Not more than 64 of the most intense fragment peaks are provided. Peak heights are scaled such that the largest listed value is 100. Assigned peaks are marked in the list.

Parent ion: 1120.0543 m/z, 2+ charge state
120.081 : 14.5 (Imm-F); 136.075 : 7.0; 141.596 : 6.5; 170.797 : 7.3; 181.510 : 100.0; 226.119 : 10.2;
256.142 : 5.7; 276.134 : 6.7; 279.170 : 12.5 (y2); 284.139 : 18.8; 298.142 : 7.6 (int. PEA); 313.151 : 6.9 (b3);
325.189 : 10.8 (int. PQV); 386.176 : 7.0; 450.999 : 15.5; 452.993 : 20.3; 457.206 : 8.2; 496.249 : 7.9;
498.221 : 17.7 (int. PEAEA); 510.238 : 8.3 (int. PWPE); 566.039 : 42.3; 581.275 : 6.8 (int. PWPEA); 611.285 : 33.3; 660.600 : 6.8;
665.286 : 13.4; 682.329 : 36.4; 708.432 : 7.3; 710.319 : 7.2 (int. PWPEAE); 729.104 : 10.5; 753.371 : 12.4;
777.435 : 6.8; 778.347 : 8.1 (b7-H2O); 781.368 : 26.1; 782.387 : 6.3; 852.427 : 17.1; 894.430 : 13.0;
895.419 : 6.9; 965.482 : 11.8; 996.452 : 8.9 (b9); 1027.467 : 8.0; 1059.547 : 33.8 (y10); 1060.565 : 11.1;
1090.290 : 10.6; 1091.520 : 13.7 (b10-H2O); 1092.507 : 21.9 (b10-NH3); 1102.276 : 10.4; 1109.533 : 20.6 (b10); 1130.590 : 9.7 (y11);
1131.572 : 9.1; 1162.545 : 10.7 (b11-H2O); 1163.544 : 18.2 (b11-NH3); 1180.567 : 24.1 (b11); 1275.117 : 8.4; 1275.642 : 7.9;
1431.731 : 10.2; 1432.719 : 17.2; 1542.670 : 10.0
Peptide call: NTPWPEAEAIAPQVGNDAVFL [0.90]
Modified residues: none
Mass error: -0.7 ppm
Intensity explained: 31%
Bonds covered: 5 of 20
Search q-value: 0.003
Organism: Homo sapiens
Neutral mass: 2238.094 Da
Order not shown by the fragments: N1-P3, W4-A9, P12-V19, F20-L21

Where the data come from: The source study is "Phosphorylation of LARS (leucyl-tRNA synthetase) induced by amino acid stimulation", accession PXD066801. The sample comes from Homo sapiens. The study asks which post-translational modifications leucyl-tRNA synthetase (LARS) acquires when cells are stimulated with amino acids, linked to its lysosomal, mTORC1-activating role. FLAG-tagged LARS expressed in HEK293T cells was affinity-purified after 24 h amino acid starvation or after 1 h amino acid restimulation, and the LARS gel band was analysed for phosphorylation. Experimental condition: strain: HEK293T; material: cells; genotype: overexpression of FLAG-tagged LARS; extract: anti-FLAG affinity purification, in-gel digest of LARS band. The digest was prepared with trypsin. MS/MS acquired on Orbitrap Eclipse.